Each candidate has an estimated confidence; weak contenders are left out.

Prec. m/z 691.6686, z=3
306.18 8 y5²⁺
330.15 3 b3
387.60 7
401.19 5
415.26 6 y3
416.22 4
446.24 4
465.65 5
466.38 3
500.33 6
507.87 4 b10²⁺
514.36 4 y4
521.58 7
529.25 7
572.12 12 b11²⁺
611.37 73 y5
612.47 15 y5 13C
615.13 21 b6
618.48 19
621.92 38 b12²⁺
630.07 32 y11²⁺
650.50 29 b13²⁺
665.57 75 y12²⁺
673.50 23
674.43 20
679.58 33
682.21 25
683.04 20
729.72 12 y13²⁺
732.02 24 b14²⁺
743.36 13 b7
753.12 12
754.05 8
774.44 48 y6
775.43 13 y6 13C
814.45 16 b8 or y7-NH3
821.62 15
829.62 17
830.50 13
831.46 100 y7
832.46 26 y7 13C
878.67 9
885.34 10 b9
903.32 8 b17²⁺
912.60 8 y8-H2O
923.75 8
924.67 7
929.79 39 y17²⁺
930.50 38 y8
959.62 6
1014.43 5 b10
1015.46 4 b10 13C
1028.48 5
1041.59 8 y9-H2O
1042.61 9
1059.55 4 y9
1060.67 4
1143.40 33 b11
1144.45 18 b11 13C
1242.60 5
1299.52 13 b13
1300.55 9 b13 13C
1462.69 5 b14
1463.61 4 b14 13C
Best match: DVDDGLQAAEEVGYPVM[Oxidation]IK[Label:13C(6)15N(2)] (high, 99%)
Modifications: oxidation on M17 and a heavy SILAC label on K19
Formula: C83[13C]6H141N19[15N]2O33S
Precursor error: -1.1 ppm
Source protein: Acetyl-CoA carboxylase 1 (ACACA, Q13085)
Protein positions: 293-311
Taxon: Homo sapiens
Residues the ladder does not order: D1-V2, D4-L6, I18-K19

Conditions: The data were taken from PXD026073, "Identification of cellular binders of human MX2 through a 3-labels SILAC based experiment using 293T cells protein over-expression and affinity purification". Sample from Homo sapiens. Conditions of this sample: strain: 293T; material: cell lysate; extract: streptavidin affinity purification. Peptides were generated by digestion with trypsin. Mass spectrometer used: LTQ Orbitrap Velos. Low-resolution MS/MS; allow 0.5 m/z on fragment masses.